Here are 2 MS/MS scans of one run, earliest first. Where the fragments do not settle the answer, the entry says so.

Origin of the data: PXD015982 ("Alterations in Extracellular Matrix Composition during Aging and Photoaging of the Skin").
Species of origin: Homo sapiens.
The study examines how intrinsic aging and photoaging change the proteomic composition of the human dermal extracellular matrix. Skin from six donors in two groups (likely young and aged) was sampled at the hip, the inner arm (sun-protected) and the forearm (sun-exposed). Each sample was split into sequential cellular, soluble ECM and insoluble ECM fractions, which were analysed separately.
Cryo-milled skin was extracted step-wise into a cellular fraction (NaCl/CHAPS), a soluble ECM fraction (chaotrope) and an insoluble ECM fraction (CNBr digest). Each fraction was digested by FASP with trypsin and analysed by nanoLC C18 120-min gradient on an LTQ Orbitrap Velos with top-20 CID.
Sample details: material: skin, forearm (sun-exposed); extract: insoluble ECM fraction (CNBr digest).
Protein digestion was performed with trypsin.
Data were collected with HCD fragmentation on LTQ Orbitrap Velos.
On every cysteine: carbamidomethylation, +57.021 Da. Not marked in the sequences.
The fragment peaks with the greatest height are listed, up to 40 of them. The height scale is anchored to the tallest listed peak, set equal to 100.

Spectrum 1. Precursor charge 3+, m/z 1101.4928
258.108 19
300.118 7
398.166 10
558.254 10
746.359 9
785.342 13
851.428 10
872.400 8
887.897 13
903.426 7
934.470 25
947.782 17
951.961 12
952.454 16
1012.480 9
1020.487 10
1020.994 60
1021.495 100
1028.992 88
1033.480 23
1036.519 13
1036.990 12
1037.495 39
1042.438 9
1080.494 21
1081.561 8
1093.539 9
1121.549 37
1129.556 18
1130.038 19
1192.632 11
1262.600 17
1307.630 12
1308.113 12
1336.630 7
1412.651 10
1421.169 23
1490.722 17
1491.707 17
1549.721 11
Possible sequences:
1. GM[Oxidation]P[Oxidation]GSP[Oxidation]GGP[Oxidation]GSDGKPGPP[Oxidation]GSQGESGRP[Oxidation]GPPGPSGPR: 0.20
2. GM[Oxidation]P[Oxidation]GSP[Oxidation]GGP[Oxidation]GSDGKPGPP[Oxidation]GSQGESGRPGPP[Oxidation]GPSGPR: 0.15
3. something else: 0.65
Peak assignments (best match):
y10	934.47
y19++	903.43
y20++	951.96
y22++	1028.99
y24++	1121.55
y28++	1307.63
y31++	1421.17
y34++	1549.72
y34+++	1033.48
y22-NH3++	1020.49
y31-NH3++	1412.65
b5-CH4SO	398.17
internal P[Oxidation]GS	258.11
internal P[Oxidation]GSDGK	558.25
y20++ M+1	952.45

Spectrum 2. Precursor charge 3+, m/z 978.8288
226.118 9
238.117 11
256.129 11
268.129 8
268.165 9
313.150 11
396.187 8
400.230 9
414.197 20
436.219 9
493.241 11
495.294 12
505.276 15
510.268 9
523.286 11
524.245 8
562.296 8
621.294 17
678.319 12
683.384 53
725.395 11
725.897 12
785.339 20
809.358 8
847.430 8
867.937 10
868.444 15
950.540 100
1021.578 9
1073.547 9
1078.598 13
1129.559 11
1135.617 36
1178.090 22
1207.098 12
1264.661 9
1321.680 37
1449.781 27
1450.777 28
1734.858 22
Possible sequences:
1. GPTGPIGPP[Oxidation]GPAGQP[Oxidation]GDKGEGGAPGLP[Oxidation]GIAGPR: 0.40
2. something else: 0.60
Peak assignments:
y4	400.23
y7	683.38
y10	950.54
y11	1021.58
y12	1078.60
y13	1135.62
y14	1264.66
y15	1321.68
y16	1449.78
y16++	725.40
y19	1734.86
y19++	867.94
y25++	1129.56
y26++	1178.09
b3	256.13
b4	313.15
b6	523.29
b10	847.43
b3-H2O	238.12
b6-H2O	505.28
b7-H2O	562.30
a6	495.29
internal GPA	226.12
internal GPP[Oxidation]	268.13
internal GPI	268.17
internal P[Oxidation]GPAG	396.19
internal P[Oxidation]GDK	414.20
internal PP[Oxidation]GPA	436.22
internal PP[Oxidation]GPAG	493.24
internal P[Oxidation]GPAGQ	524.25
y16++ M+1	725.90
y19++ M+1	868.44
y16 M+1	1450.78